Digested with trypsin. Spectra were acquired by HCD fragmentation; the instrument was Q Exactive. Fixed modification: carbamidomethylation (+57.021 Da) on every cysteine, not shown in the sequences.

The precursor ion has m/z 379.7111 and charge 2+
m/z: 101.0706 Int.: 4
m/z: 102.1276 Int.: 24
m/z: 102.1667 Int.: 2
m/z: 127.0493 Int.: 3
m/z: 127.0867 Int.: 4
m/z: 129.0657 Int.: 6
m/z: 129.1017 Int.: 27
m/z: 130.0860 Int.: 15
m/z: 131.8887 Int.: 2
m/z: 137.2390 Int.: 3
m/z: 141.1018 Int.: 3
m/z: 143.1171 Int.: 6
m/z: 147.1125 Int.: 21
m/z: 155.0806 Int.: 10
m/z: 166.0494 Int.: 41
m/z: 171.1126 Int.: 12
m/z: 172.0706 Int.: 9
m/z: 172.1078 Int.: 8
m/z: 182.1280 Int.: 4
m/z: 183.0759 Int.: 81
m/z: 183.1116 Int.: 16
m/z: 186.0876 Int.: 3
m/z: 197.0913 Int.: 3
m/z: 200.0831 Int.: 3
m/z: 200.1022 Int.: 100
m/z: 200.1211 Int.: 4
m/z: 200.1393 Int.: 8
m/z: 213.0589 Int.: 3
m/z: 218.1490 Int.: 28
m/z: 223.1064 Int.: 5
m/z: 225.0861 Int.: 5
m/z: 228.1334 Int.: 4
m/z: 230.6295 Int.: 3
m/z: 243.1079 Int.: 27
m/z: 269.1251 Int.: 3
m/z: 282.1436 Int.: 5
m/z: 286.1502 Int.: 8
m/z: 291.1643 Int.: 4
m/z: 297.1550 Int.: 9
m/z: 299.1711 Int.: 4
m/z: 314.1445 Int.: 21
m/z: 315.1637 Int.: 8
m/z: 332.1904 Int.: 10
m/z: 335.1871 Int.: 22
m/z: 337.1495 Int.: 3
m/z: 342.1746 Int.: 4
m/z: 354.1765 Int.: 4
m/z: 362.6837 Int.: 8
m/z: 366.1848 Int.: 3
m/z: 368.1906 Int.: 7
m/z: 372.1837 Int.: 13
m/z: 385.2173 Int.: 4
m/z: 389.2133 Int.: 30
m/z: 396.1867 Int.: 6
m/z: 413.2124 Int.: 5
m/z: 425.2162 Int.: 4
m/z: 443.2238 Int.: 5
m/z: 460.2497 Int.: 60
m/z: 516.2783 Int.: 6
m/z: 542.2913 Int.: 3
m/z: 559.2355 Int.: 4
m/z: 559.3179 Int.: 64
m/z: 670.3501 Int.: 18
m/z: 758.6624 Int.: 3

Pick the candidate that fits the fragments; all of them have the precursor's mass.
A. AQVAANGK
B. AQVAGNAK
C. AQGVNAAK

B
Matching b and y ions: 7 for A, 9 for B and 4 for C.

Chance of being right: 0.99
Ions assigned:
  200.1022 b2
  183.0759 b2-NH3
  559.3179 y6
  460.2497 y5
  389.2133 y4
  218.1490 y2
  129.1017 y1-H2O
  243.1079 AGN internal
  147.1125 y1
  314.1445 AGNA internal
  670.3501 y7-NH3
  130.0860 y1-NH3
  372.1837 y4-NH3
  171.1126 VA internal
  332.1904 y3
  172.0706 GN internal
  315.1637 y3-NH3
  200.1393 y2-H2O
  172.1078 a2
  129.0657 AG internal
  143.1171 VA-CO internal
  443.2238 y5-NH3
  282.1436 b3-NH3
  101.0706 imm. Q
  228.1334 QV internal
  299.1711 b3
  342.1746 VAGN internal
  542.2913 y6-NH3
  230.6295 y5^2
  186.0876 NA internal